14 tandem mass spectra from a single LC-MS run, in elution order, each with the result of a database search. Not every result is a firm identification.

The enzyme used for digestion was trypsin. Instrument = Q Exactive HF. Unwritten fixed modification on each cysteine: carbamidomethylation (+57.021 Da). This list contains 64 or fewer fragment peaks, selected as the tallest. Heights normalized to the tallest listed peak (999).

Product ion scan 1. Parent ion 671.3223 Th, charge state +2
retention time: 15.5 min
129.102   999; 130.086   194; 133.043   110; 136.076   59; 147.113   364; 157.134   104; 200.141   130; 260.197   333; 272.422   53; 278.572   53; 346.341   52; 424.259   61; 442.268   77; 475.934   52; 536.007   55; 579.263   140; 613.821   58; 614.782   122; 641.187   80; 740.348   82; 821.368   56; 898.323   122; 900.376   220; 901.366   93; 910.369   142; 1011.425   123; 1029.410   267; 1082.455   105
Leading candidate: LAKECSYDDIK - almost certain
Fragment assignments:
ion	m/z
y1-18	129.102
y1	147.113
y2	260.197
y8	1029.410
y7	900.376
y1-17	130.086
y9^2+	579.263
int. AK	200.141
y8-18	1011.425
y10^2+	614.782
imm C(cam)	133.043
b9	1082.455
a2	157.134
y6	740.348
b4	442.268
b4-18	424.259
imm Y	136.076

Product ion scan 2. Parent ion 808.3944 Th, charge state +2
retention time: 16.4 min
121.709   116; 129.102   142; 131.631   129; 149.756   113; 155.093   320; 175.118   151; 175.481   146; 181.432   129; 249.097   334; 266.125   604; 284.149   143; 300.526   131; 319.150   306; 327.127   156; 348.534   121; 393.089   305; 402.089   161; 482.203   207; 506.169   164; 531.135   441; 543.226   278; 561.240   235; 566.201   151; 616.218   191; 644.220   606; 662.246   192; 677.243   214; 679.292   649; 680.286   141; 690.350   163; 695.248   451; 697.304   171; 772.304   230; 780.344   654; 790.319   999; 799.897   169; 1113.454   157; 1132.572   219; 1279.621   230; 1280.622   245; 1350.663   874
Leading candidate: HQAFEAEIASNKDR - highly likely
Fragment assignments:
ion	m/z
y12	1350.663
b2	266.125
b2-17	249.097
b3-18	319.150
y11 iso1	1280.622
y11	1279.621
y6	690.350
y1	175.118

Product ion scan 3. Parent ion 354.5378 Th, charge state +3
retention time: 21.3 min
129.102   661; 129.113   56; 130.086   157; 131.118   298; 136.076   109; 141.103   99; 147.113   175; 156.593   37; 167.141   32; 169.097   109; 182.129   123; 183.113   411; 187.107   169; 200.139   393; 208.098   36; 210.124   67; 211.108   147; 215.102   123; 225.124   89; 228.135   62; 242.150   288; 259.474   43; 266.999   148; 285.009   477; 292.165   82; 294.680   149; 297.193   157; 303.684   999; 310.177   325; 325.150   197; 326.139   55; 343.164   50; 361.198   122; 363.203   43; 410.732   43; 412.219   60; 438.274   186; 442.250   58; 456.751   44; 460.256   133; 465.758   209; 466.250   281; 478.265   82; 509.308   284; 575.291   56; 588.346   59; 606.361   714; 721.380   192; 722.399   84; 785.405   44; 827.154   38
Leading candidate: IQVDPAKYK - more likely than not; or LQVDPAKYK - less likely
The sequence fits with Ile and with Leu.
Fragment assignments for the leading candidate:
ion	m/z
y5^2+	303.684
y5	606.361
y1-18	129.102
int. AK	200.139
y2	310.177
b2	242.150
y4	509.308
y8-17^2+	466.250
y8-18^2+	465.758
y3	438.274
y1	147.113
int. VD-28	187.107
int. PAK	297.193
y1-17	130.086
int. PAKY	460.256
int. VD	215.102
y6^2+	361.198
imm Y	136.076
int. PA	169.097
int. PA-28	141.103
b2-17	225.124
y2-18	292.165
int. QV	228.135
int. DPAK	412.219
int. AKY	363.203
y7^2+	410.732

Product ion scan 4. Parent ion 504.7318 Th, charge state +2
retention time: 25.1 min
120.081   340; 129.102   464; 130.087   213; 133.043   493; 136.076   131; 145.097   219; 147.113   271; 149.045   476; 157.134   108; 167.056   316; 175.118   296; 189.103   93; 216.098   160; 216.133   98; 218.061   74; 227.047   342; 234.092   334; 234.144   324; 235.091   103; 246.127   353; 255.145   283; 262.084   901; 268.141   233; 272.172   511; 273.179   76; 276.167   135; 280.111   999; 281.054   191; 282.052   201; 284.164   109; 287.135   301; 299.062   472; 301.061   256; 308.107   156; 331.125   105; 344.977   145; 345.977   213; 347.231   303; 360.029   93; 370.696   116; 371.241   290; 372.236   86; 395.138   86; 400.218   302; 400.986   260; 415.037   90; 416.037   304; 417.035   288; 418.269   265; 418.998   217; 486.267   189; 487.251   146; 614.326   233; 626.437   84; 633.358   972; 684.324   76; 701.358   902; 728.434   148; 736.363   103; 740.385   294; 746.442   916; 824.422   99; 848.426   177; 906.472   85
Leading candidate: CFSQDVPR - almost certain
Fragment assignments:
ion	m/z
a2	280.111
y6	701.358
y2	272.172
a1	133.043
imm F	120.081
y1	175.118
y3	371.241
y2-17	255.145
y5	614.326
y4	486.267
y7	848.426
b2	308.107
int. SQD	331.125
b3	395.138
Apparently also in the isolation window: TCISQALSK, 2+, precursor 504.26. Ions: y1 147.113, y2 234.144, b2 262.084, y3 347.231, y4 418.269, y6 633.358, y7 746.442, y8 906.472

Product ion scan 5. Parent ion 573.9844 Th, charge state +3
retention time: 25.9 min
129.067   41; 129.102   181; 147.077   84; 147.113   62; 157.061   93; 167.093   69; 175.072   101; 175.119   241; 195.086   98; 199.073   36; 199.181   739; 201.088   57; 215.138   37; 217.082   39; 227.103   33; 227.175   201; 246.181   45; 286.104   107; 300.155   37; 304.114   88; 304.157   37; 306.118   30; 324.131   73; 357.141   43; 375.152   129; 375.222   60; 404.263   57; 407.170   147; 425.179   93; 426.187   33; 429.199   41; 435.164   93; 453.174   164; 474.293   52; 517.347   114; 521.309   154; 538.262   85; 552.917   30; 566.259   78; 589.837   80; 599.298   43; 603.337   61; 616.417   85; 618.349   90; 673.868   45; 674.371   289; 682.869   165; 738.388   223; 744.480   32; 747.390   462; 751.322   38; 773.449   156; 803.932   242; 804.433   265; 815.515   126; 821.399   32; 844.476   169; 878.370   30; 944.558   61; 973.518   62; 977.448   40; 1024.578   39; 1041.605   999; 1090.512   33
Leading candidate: LLEEGHPEAQVITKR - almost certain
Fragment assignments:
ion	m/z
y9	1041.605
a2	199.181
y13^2+	747.390
y14^2+ iso1	804.433
y14^2+	803.932
y1	175.119
y13-18^2+	738.388
b2	227.175
y12^2+	682.869
int. EEGH	453.174
y9^2+	521.309
y7	815.515
y4	517.347
int. GH	195.086
y11^2+	618.349
y5	616.417
y10^2+	589.837
int. EGH	324.131
int. GH-28	167.093
y8	944.558
y3	404.263
int. EA	201.088
y12-18^2+	673.868
int. LEEG	429.199
y9-17	1024.578
int. IT	215.138
int. PE	227.103
y6	744.480
int. EGH-18	306.118

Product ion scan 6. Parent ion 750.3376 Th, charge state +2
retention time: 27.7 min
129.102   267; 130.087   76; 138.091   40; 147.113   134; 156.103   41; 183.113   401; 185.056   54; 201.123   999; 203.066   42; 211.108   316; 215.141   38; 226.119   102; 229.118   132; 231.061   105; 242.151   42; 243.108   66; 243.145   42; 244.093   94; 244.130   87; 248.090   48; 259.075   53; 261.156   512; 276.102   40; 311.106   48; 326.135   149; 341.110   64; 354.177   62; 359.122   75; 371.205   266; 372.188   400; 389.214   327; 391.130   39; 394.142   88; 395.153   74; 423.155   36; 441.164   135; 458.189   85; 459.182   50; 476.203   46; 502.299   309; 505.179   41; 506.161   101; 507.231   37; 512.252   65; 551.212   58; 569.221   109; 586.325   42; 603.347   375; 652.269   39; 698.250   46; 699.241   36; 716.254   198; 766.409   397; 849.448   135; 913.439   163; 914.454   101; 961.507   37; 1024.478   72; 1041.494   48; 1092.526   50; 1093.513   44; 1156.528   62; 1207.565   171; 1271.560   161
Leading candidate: EVDDQM(+15.99)YTIQNK - almost certain
Fragment assignments:
ion	m/z
a2	201.123
y2	261.156
y3-17	372.188
y6	766.409
y5	603.347
y3	389.214
b2-18	211.108
y4	502.299
y1-18	129.102
y3-18	371.205
b6-18	716.254
y10-64	1207.565
y7	913.439
y10	1271.560
b3-18	326.135
b4-18	441.164
y7-64	849.448
y1	147.113
b2	229.118
b5-18	569.221
int. DD	231.061
int. DQ	244.093
y2-17	244.130
int. VDDQ	458.189
y1-17	130.087
int. DDQ	359.122
y8-17	1024.478
int. QN	243.108
y8-18^2+	512.252
y9	1156.528
y9-64	1092.526
y8	1041.494
int. M(+15.99)Y	311.106
int. DD-28	203.066
y5-17	586.325
int. IQ	242.151
y2-18	243.145
int. QM(+15.99)	276.102
int. DQM(+15.99)	391.130
int. TI	215.141

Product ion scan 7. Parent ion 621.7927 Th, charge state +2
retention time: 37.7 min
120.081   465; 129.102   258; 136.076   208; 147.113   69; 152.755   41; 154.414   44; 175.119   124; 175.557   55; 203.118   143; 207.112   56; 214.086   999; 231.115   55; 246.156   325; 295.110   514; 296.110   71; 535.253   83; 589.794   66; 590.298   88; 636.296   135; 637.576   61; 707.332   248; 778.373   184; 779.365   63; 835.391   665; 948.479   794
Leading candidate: FM(+15.99)LGAATSSDAR - almost certain
Fragment assignments:
ion	m/z
y10	948.479
y9	835.391
b2	295.110
imm F	120.081
y2	246.156
y7	707.332
y8	778.373
y6	636.296
y1	175.119
parent-64^2+ iso1	590.298
y5	535.253
parent-64^2+	589.794
b2-64	231.115

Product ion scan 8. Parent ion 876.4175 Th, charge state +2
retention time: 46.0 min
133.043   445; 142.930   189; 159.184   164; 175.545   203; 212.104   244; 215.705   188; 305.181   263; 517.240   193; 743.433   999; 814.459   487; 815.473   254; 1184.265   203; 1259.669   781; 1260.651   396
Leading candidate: TSCGSPNYAAPEVISAK - highly likely
Fragment assignments:
ion	m/z
y7	743.433
y12	1259.669
y8	814.459
imm C(cam)	133.043
y3	305.181
int. PN	212.104
int. PNYAA	517.240

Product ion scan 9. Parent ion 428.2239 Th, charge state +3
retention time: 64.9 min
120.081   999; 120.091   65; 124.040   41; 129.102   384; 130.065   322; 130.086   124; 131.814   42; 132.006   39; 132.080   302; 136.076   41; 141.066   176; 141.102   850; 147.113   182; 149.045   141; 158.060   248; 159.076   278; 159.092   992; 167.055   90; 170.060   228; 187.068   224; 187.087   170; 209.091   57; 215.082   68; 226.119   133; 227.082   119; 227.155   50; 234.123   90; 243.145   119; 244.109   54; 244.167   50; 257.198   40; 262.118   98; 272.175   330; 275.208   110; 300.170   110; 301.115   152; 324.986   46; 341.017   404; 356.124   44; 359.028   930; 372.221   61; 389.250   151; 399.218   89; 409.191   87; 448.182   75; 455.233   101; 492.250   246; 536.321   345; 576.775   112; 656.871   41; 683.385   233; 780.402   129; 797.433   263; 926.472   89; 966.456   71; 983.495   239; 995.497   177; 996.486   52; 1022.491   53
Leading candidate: LWGENFFNKK - almost certain
Fragment assignments:
ion	m/z
imm F	120.081
imm W	159.092
y1-18	129.102
y4	536.321
a2	272.175
y6	797.433
y8^2+	492.250
y8	983.495
y5	683.385
y1	147.113
int. GEN	301.115
y3	389.250
y6-17	780.402
y1-17	130.086
int. NK	243.145
y9-17^2+	576.775
b2	300.170
y2	275.208
int. NF	262.118
int. NF-28	234.123
y7	926.472
y6^2+	399.218
int. GENF	448.182
y3-17	372.221
int. WG	244.109
y2-18	257.198

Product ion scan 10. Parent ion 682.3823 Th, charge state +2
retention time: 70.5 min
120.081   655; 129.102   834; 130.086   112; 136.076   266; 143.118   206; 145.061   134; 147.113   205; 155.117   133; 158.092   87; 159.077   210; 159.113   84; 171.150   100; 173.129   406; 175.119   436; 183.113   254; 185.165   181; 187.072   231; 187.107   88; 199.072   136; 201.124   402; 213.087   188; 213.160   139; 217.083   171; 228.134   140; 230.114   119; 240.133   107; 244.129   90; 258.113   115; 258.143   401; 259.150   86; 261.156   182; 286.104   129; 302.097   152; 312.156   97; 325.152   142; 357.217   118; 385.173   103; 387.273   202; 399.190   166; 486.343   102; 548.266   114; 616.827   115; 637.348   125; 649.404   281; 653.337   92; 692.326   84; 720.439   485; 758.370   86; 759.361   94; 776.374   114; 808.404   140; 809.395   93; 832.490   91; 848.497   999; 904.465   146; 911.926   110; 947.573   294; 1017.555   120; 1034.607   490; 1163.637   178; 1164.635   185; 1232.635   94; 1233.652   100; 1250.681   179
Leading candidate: LSESVQAYVLVR - almost certain
Fragment assignments:
ion	m/z
y7	848.497
y9	1034.607
y6	720.439
y1	175.119
a2	173.129
b2	201.124
y8	947.573
y5	649.404
imm Y	136.076
b2-18	183.113
y3	387.273
y10 iso1	1164.635
int. VL-28	185.165
y11	1250.681
y10	1163.637
int. SE	217.083
b4-18	399.190
int. VQ	228.134
int. VL	213.160
int. SE-18	199.072
y9-17	1017.555
y11-18^2+	616.827
y4	486.343
y11-17	1233.652
b3-18	312.156
int. SV	187.107
y1-17	158.092
int. SV-28	159.113

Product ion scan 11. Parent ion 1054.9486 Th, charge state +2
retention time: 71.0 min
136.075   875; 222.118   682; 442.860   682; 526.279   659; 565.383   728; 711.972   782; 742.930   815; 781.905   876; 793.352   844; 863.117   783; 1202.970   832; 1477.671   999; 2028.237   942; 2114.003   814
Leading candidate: NCDELEGELQQCEDTIR - about even
Fragment assignments:
ion	m/z
y12	1477.671
y6	793.352

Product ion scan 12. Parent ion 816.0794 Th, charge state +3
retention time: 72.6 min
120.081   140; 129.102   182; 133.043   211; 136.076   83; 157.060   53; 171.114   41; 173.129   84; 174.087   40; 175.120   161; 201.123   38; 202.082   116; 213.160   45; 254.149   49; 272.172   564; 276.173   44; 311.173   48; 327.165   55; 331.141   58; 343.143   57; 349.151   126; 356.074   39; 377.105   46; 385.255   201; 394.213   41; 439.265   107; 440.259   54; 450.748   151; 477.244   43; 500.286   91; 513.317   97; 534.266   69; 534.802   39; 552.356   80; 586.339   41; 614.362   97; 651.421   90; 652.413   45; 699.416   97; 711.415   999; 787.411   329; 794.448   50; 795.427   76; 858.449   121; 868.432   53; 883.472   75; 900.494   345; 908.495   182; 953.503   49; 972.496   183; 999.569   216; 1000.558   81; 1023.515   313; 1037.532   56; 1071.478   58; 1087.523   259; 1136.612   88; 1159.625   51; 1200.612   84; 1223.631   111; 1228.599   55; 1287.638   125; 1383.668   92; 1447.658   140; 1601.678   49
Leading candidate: NSFKGPGVLVCSIDNM(+15.99)PTQLPR - almost certain
Fragment assignments:
ion	m/z
y6	711.415
y2	272.172
b9	900.494
b8	787.411
y9	1087.523
b10	999.569
imm C(cam)	133.043
y3	385.255
y8	972.496
y8-64	908.495
y1	175.120
b9^2+	450.748
imm F	120.081
y12	1447.658
b3	349.151
y11	1287.638
y7	858.449
b2	202.082
y11-64	1223.631
y5	614.362
y4	513.317
y12-64	1383.668
b10^2+	500.286
y10-64	1136.612
int. SI-28	173.129
y10	1200.612
b9-17	883.472
b5	534.266
b3-18	331.141
b12-18	1228.599
int. PTQ	327.165
y7-64	794.448
int. PGV	254.149
int. GPGV	311.173
int. VL	213.160
int. FK	276.173
b4	477.244
b8^2+	394.213
a2	174.087
int. SI	201.123

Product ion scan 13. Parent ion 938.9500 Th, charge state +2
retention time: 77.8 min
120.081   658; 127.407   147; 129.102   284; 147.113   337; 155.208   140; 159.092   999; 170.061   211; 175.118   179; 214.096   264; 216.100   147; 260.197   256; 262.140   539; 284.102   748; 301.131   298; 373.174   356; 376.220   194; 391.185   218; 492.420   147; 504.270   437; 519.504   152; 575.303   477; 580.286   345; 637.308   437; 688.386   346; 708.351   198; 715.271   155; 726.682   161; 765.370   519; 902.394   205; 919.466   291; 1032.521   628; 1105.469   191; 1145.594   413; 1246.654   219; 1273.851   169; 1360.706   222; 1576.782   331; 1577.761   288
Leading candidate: WNTDNTLNTELALEDK - almost certain
Fragment assignments:
ion	m/z
imm W	159.092
b2-17	284.102
y9	1032.521
y2	262.140
y5	575.303
y4	504.270
y10	1145.594
y3-18	373.174
y6	688.386
y1	147.113
y14	1576.782
b2	301.131
y1-18	129.102
y12	1360.706
y11	1246.654
y3	391.185
b6-17	715.271
int. NT	216.100

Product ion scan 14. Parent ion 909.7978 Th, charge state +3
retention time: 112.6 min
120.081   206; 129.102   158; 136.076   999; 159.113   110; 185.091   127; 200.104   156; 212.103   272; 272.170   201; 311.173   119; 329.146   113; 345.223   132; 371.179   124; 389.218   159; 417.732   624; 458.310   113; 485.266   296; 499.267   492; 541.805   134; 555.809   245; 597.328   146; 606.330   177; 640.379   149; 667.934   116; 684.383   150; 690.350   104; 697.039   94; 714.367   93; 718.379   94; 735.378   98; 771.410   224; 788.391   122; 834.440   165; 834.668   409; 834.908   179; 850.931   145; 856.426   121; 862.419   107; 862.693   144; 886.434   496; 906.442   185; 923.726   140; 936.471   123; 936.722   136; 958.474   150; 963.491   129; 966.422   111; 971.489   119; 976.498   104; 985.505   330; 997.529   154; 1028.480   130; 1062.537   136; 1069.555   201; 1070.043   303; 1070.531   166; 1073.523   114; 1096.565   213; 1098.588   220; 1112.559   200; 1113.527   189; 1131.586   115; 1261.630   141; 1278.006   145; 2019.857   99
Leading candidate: AQEIALENNLPCIYLVDSGGANLPR - highly likely
Fragment assignments:
ion	m/z
imm Y	136.076
y9	886.434
y10	985.505
y8	771.410
y11	1098.588
b10	1096.565
y2	272.170
b2	200.104
y7	684.383
y12	1261.630
b3	329.146